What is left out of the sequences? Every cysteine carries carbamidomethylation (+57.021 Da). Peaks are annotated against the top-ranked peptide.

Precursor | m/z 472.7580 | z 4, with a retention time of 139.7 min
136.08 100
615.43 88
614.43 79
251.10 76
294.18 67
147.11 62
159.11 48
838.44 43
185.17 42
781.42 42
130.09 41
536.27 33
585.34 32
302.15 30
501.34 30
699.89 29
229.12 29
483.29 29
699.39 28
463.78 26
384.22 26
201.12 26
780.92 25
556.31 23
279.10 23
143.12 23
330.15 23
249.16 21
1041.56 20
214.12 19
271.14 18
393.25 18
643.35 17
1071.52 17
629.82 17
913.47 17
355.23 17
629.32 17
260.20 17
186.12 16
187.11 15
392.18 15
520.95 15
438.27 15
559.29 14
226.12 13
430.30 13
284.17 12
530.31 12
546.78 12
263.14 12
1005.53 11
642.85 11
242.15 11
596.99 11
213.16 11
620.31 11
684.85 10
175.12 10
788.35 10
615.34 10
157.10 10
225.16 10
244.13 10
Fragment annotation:
  147.11 y1
  294.18 y2
  393.25 y3
  556.31 y4
  913.47 y7
  1041.56 y8
  585.34 y9(2+)
  642.85 y10(2+)
  699.39 y11(2+)
  780.92 y12(2+)
  520.95 y12(3+)
  838.44 y13(2+)
  559.29 y13(3+)
  596.99 y14(3+)
  213.16 b2
  130.09 y1-NH3
  781.42 y6-NH3
  185.17 a2
  392.18 int(LDY)
  136.08 Imm-Y
  643.35 y10(2+) isotope
  699.89 y11(2+) isotope
Putative IDs: {"VLDYLDKKDELYVFK": "99%"}
PTMs: none
Monoisotopic mass: 1887.0030 Da
Mass error: -0.0 ppm
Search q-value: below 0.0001
Precursor neutral mass: 1887.003 Da
Residues the ladder does not order: D9-L11

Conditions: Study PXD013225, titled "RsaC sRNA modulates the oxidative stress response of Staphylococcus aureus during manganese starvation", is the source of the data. Organism: Staphylococcus aureus. Conditions of this sample: material: cytoplasmic proteins; method: label-free nanoLC-MS/MS. The proteins were cleaved with trypsin.